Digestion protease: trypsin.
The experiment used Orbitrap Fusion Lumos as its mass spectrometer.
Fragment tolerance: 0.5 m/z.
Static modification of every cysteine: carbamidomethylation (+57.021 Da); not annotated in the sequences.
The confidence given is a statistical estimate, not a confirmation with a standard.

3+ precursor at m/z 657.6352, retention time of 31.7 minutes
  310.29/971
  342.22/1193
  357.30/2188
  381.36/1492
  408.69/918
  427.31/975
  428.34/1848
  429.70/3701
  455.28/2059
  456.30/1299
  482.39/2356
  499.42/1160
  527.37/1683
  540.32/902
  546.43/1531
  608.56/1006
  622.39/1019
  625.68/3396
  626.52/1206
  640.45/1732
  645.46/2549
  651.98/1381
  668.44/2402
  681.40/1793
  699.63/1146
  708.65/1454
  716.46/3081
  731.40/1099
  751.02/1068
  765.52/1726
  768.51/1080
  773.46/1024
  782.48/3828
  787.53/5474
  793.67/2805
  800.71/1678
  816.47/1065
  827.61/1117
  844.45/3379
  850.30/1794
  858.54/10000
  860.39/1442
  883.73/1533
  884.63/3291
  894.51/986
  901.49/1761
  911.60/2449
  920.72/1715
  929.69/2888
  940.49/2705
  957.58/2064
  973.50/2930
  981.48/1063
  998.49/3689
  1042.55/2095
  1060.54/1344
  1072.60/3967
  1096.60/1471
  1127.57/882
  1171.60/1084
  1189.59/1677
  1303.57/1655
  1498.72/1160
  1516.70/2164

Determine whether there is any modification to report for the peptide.
Nope.

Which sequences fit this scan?
IGFHPEYESENWTAYK
Confidence: 0.99

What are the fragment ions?
310.29: y_2
381.36: y_3
482.39: y_4
668.44: y_5
782.48: y_6
911.60: y_7
998.49: y_8
1127.57: y_9
1516.70: y_12
827.61: y_13(2+)
929.69: y_15(2+)
455.28: b_4
681.40: b_6
844.45: b_7
973.50: b_8
1060.54: b_9
1189.59: b_10
1303.57: b_11
981.48: y_8-NH3
1498.72: y_12-H2O
1042.55: b_9-H2O
1171.60: b_10-H2O
427.31: a_4
816.47: a_7
651.98: precursor-H2O(3+)

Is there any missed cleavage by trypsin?
None present.

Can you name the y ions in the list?
y2, y3, y4, y5, y6, y7, y8, y9, y12, y13 and y15.

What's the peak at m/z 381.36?
The ion y_3 gives the peak at m/z 381.36; it corresponds to the last 3 residues (AYK), charge 1+.